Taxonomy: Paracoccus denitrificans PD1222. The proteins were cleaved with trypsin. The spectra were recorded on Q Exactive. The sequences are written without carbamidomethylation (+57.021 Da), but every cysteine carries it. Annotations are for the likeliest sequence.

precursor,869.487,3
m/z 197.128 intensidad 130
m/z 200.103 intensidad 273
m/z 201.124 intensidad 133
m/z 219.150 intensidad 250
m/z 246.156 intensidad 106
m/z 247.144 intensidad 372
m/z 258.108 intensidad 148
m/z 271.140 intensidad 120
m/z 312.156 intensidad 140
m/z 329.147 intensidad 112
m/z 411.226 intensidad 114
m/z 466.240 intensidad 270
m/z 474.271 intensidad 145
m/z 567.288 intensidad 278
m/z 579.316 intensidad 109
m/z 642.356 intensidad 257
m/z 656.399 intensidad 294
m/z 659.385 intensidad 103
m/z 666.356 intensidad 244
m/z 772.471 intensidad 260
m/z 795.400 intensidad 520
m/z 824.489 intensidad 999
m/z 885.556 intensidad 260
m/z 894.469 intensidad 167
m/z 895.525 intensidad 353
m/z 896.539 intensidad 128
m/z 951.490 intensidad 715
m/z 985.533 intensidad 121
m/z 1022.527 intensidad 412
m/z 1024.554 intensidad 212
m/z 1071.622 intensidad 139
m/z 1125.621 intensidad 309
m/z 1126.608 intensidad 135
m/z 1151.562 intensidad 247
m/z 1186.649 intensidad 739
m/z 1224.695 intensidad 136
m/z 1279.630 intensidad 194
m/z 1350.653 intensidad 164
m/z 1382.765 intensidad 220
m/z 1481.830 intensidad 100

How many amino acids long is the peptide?
24 residues long.

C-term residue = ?
Lysine, written K.

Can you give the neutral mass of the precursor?
2605.439 Da, i.e. (m/z − 1.00728) × 3.

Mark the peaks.
197.128 is internal-PV, 201.124 is internal-VT, 312.156 is internal-DPV, 411.226 is internal-DPVV, 579.316 is internal-PAPAEL, 642.356 is b11^2, 656.399 is y6, 659.385 is b5, 772.471 is b6, 824.489 is y8, 885.556 is b7, 895.525 is y9, 1024.554 is y10, 1071.622 is b9, 1125.621 is y11, 1186.649 is b10, 1224.695 is y12, 1382.765 is b12, 1481.830 is b13

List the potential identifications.
#1 RIEFLLLADDPVVTEAPAPAELVK (firm)
Probably mixed in: FVINPDVTVAQAAQEAGVEVTGYAR, 3+, precursor 869.11. Ions: 246.156 is y2, 247.144 is b2, 466.240 is y4, 474.271 is b4, 567.288 is y5, 666.356 is y6, 795.400 is y7, 894.469 is y8, 951.490 is y9, 985.533 is b9, 1022.527 is y10, 1151.562 is y11, 1279.630 is y12